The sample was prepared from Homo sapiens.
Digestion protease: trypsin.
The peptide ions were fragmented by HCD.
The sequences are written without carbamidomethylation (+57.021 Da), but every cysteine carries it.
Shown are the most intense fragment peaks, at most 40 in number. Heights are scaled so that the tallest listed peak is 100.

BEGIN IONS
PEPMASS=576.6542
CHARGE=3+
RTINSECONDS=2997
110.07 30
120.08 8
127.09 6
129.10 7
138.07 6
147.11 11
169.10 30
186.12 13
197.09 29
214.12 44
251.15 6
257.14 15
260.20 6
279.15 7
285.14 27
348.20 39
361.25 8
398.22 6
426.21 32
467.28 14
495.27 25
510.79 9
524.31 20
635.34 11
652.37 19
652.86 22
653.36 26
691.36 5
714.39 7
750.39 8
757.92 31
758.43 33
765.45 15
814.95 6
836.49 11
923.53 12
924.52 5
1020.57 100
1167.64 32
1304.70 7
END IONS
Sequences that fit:
1) VNPLHFPSALQYTLK - 0.99
Modifications: none; Molecular formula: C82H126N20O21; Theoretical neutral mass: 1726.9406 Da; Mass error: +0.1 ppm; Matched intensity: 85%; Bond coverage: 13 of 14; Taxon: Homo sapiens; Neutral mass: 1726.941 Da
Annotated peaks: 147.11 y1 | 260.20 y2 | 361.25 y3 | 524.31 y4 | 652.37 y5 | 765.45 y6 | 836.49 y7 | 923.53 y8 | 1020.57 y9 | 510.79 y9(2+) | 1167.64 y10 | 1304.70 y11 | 652.86 y11(2+) | 757.92 y13(2+) | 814.95 y14(2+) | 214.12 b2 | 129.10 y1-H2O | 635.34 y5-NH3 | 197.09 b2-NH3 | 691.36 b6-NH3 | 186.12 a2 | 251.15 internal LH | 257.14 internal HF-CO | 285.14 internal HF | 348.20 internal PLH | 398.22 internal LHF | 495.27 internal PLHF | 110.07 imm(H) | 120.08 imm(F) | 653.36 y11(2+) 13C | 758.43 y13(2+) 13C